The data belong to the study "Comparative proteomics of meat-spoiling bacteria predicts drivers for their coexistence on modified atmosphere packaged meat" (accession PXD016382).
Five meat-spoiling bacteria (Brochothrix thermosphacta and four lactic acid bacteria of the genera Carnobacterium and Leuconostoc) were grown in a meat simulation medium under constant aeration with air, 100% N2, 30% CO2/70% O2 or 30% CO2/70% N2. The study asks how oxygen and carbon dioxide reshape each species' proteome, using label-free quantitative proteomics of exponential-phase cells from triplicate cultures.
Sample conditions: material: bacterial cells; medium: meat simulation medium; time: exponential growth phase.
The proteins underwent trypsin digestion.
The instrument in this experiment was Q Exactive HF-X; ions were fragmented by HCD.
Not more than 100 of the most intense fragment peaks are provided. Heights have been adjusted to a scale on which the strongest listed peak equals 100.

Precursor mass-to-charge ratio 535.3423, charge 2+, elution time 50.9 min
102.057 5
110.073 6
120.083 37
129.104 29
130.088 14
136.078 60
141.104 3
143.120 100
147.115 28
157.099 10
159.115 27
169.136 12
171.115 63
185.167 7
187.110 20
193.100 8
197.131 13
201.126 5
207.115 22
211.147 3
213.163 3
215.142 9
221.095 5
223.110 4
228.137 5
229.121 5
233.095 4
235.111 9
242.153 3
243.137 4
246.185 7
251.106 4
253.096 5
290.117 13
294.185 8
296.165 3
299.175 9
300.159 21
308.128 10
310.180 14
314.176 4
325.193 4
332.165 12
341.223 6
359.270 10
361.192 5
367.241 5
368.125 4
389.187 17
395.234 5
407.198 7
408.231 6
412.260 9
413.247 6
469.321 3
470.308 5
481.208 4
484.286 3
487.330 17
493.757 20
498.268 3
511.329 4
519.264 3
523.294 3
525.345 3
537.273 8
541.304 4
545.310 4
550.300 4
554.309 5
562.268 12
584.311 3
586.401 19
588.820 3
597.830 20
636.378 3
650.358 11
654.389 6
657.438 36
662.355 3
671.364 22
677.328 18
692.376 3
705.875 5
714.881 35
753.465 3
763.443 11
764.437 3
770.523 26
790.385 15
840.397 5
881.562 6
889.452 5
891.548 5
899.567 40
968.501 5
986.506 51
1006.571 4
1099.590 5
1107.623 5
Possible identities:
  AVELAVQLVK (confidence 99%)
Mods: none
Molecular formula: C49H88N12O14
Calculated monoisotopic mass: 1068.6543 Da
Precursor mass error: +14.7 ppm
Species: Carnobacterium divergens
Measured neutral mass: 1068.670 Da
Order not fixed by the main ion series: A1-V2
Ion assignments:
143.120  a2
171.115  b2
899.567  y8
657.438  y6
129.104  y1-H2O
147.115  y1
770.523  y7
300.159  b3
586.401  y5
487.330  y4
130.088  y1-NH3
359.270  y3
412.260  internal LAVQ
299.175  internal AVQ
246.185  y2
881.562  y8-H2O
341.223  internal VQL
413.247  b4
102.057  E immonium
470.308  y4-NH3
395.234  b4-H2O
314.176  internal ELA
296.165  internal ELA-H2O
469.321  y4-H2O
484.286  b5